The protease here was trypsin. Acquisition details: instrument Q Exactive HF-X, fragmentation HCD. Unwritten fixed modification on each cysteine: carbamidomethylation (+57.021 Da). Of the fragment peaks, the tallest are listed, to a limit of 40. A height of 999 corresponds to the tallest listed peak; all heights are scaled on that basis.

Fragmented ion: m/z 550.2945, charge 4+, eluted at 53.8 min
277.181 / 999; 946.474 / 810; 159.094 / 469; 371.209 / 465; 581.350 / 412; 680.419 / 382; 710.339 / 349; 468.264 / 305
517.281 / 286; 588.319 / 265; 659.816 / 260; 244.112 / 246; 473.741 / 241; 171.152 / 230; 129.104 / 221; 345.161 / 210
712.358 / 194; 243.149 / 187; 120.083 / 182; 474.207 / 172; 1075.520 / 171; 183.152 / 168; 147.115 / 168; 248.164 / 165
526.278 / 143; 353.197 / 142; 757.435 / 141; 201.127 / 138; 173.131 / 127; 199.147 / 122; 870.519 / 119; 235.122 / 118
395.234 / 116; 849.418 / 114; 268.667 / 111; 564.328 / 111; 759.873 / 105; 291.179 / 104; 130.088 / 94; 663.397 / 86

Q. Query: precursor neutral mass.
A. Applying (m/z − 1.00728) × 4 yields 2197.149 Da.

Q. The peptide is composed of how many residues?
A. 18 residues.

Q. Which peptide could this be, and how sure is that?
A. NKQPIVVTGWEPHWMFTK [99%]

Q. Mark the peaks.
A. y1 (147.12); y2 (248.16); y3 (395.23); y4 (526.28); y5 (712.36); y6 (849.42); y7 (946.47); y7^2 (473.74); y8 (1075.52); y10^2 (659.82); y11^2 (710.34); y12^2 (759.87); b2 (243.15); b3 (371.21); b4 (468.26); b5 (581.35); b5^2 (291.18); b6 (680.42); y1-H2O (129.10); y1-NH3 (130.09); b3-H2O (353.20); b5-NH3 (564.33); b6-NH3 (663.40); int(VV-CO) (171.15); int(VT-CO) (173.13); int(VV) (199.15); int(VT) (201.13); int(PH) (235.12); int(GW) (244.11); int(TGW) (345.16); int(TGWE) (474.21); F immonium (120.08); W immonium (159.09)